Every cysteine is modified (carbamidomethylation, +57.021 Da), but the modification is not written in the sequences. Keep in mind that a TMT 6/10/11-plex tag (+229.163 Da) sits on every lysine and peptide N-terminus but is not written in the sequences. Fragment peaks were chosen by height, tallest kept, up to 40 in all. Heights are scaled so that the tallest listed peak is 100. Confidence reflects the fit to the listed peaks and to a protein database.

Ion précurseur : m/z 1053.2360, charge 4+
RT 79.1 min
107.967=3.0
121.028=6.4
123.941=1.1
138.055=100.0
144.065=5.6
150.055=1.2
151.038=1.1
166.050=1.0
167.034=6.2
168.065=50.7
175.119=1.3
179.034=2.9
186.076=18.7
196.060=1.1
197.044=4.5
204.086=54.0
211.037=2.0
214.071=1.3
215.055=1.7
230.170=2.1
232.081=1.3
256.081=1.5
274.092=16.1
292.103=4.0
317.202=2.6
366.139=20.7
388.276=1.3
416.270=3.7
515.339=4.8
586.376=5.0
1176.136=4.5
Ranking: no confident match
Precursor neutral mass: 4208.915 Da

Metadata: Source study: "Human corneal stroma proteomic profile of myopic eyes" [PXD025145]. The sample was sourced from Homo sapiens. The sample: run type: fraction series; material: corneal stroma tissue (surgical lenticule); clinical group: myopia; tmt channels: low myopia (3 pools) and high myopia (3 pools); fraction: fraction 11. Protease for the digest: trypsin. Data were collected with HCD fragmentation on Q Exactive.